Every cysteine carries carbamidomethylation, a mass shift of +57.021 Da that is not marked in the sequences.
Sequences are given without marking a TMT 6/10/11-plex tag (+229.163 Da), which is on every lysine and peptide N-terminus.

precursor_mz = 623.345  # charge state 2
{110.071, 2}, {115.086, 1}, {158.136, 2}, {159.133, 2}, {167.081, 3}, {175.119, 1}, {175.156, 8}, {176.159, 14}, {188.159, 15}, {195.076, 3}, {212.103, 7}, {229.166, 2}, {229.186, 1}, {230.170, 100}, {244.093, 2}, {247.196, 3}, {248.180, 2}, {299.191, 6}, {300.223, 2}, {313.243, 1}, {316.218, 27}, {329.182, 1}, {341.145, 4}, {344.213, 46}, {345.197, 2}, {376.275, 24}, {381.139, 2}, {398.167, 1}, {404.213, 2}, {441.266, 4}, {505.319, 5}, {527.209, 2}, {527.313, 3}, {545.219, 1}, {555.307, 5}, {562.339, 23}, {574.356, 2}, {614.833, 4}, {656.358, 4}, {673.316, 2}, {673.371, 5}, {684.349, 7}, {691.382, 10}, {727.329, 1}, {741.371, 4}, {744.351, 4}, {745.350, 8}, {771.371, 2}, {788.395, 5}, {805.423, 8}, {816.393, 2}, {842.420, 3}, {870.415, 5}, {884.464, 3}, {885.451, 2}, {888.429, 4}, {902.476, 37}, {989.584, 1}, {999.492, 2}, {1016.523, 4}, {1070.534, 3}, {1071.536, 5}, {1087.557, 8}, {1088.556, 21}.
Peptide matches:
* NPNEGEK	confident
Mods: only the fixed ones; Molecular formula: C47[13C]8H90N12[15N]2O18; Monoisotopic mass: 1244.6767 Da; Backbone bonds with an ion: 6 of 6; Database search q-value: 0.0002; Source protein: DnaJ homolog subfamily A member 1 (DNAJA1, P31689); Position in protein: 38-44; Protein's organism: Homo sapiens; Neutral mass: 1244.675 Da
Peaks accounted for: y1 at 376.275; y2 at 505.319; y3 at 562.339; y4 at 691.382; y5 at 805.423; y6 at 902.476; b1 at 344.213; b2 at 441.266; b3 at 555.307; b4 at 684.349; b5 at 741.371; b6 at 870.415; y4-H2O at 673.371; y5-NH3 at 788.395; y6-H2O at 884.464; y6-NH3 at 885.451; a1 at 316.218; a3 at 527.313; a4 at 656.358; a6 at 842.420; p-NH3++ at 614.833; int. PN at 212.103; int. NE at 244.093; int. PNE at 341.145; int. PNEG at 398.167; int. PNEGE at 527.209; intact tag at 230.170

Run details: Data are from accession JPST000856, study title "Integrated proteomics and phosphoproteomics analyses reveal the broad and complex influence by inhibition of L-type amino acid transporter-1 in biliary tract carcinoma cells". In terms of species, the sample is from Homo sapiens. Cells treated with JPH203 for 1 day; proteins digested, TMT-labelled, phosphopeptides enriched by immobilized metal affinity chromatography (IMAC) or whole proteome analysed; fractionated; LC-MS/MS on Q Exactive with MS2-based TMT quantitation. Recorded for this sample: strain: KKU-100; material: biliary tract cancer cells; extract: whole proteome. Digestion protease: trypsin. Spectra were acquired on Q Exactive.